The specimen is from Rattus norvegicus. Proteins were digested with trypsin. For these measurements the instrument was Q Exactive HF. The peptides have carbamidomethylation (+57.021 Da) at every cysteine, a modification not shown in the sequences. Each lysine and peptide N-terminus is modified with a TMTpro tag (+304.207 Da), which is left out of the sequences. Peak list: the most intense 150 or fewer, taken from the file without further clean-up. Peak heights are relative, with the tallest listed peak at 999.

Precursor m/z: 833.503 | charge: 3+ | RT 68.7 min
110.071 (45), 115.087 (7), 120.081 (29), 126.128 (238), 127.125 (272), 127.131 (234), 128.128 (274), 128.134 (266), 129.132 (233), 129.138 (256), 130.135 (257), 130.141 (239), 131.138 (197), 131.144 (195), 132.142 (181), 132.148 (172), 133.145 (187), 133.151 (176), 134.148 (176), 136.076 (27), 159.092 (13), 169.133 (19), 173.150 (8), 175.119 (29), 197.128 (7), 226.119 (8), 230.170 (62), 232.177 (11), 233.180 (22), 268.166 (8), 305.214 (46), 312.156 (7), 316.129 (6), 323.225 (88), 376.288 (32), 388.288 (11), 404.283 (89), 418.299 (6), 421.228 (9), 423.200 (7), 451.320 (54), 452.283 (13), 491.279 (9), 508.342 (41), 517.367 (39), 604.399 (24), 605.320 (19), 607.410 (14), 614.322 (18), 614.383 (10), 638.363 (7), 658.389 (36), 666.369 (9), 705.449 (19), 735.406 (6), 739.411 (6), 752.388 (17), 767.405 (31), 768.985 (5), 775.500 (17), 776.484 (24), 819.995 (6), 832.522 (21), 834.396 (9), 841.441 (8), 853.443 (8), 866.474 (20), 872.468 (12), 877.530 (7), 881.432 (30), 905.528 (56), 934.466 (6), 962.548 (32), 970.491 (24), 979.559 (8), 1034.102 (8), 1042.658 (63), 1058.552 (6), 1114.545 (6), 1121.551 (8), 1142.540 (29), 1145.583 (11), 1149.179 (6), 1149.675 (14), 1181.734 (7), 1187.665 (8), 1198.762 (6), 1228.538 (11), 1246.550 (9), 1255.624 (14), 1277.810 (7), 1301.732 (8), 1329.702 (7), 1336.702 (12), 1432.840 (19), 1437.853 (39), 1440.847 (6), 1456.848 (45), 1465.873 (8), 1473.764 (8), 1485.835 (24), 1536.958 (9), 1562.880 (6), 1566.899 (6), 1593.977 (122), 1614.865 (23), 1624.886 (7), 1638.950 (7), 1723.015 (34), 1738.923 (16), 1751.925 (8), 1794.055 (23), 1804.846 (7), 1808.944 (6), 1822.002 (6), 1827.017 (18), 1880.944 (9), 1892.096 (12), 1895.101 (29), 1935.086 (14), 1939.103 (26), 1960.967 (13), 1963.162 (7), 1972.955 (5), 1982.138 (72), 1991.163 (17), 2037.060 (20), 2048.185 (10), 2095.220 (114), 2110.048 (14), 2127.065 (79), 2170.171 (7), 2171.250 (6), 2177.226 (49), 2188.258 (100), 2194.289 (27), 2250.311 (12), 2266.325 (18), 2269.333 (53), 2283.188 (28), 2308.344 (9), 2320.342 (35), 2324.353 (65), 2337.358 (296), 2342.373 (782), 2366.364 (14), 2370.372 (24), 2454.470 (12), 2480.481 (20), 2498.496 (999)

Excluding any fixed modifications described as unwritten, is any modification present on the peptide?
No, nothing to report.

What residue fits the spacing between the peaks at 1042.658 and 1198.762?
They sit 156.104 apart, and that matches arginine (R) (residue mass 156.101).

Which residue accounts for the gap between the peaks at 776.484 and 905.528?
Between the peaks lies a gap of 129.044, matching glutamate (E), for which the residue mass is 129.043.

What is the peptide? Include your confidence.
VLSTAEGPQLRPLGPAVGK
Reliability: firm

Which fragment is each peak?
2498.496 (precursor), 128.128 (reporter), 127.125 (reporter), 128.134 (reporter), 130.135 (reporter), 129.138 (reporter), 130.141 (reporter), 126.128 (reporter), 127.131 (reporter), 129.132 (reporter), 131.138 (reporter), 131.144 (reporter), 133.145 (reporter), 132.142 (reporter), 133.151 (reporter), 134.148 (reporter), 132.148 (reporter), 1593.977 (y13), 2095.220 (y18), 404.283 (b1), 1982.138 (y17), 1042.658 (y8), 905.528 (b6), 451.320 (y1), 305.214 (intact tag), 1456.848 (b11), 508.342 (y2), 517.367 (b2), 1723.015 (y14), 962.548 (b7), 376.288 (a1), 1895.101 (y16), 604.399 (b3), 776.484 (b5), 1794.055 (y15), 705.449 (b4), 1991.163 (b17), 775.500 (y5), 607.410 (y3), 1892.096 (b16), 2048.185 (b18), 1536.958 (y12), 268.166 (internal-PLG), 226.119 (internal-GPA), 1187.665 (b9), 877.530 (a6), 1963.162 (a17), 1181.734 (y9-NH3), 1198.762 (y9), 768.985 (y12^2)
Apparently also in the isolation window: GHDLNEDGLVSWEEYK/3 at m/z 833.76, with 614.322 (b3), 614.383 (y2), 872.468 (y4), 970.491 (b6), 1058.552 (y5), 1142.540 (b8), 1145.583 (y6), 1255.624 (b9)